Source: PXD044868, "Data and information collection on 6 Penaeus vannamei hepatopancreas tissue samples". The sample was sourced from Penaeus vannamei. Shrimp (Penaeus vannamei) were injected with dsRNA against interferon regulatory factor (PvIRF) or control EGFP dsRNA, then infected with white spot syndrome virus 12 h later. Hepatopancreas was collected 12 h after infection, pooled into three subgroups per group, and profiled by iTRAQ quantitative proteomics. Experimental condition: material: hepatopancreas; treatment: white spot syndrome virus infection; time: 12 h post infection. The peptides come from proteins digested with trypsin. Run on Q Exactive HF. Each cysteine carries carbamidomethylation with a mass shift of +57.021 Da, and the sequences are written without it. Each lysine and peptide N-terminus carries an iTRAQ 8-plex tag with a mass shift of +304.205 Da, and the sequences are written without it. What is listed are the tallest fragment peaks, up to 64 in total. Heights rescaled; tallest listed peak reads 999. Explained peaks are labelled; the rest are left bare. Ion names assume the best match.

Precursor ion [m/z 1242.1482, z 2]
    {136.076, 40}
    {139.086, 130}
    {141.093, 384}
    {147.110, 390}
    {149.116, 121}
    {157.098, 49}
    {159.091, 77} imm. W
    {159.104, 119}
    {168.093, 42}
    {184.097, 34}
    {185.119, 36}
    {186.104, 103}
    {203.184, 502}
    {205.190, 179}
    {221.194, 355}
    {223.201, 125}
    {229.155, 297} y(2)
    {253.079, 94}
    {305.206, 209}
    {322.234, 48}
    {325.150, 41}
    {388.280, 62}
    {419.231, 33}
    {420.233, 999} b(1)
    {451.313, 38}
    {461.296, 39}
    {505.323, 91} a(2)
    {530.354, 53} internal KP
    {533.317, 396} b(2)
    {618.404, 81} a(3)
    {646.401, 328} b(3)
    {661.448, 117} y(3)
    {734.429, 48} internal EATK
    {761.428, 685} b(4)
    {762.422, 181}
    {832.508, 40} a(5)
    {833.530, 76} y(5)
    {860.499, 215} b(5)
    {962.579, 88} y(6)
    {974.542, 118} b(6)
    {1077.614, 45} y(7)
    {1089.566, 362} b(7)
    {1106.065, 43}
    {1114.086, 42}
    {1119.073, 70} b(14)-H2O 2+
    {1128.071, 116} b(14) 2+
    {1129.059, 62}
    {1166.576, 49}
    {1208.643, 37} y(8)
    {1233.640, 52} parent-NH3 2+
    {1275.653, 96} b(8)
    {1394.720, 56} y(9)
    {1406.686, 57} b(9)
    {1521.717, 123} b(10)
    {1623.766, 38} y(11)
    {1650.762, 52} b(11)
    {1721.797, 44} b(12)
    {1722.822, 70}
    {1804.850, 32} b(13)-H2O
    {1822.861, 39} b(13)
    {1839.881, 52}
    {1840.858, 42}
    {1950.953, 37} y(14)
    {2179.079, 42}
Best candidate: DLLDVNDWMDEATKPL - 0.99
Modifications: only the fixed ones
Elemental formula: C96[13C]14H175N25[15N]2O35S
Mass error: -2.3 ppm
Intensity explained: 57%
Cleavages seen: 14 of 15
Observed mass: 2482.282 Da
Specificity: one end was not made by the enzyme
Order not shown by the fragments: P15-L16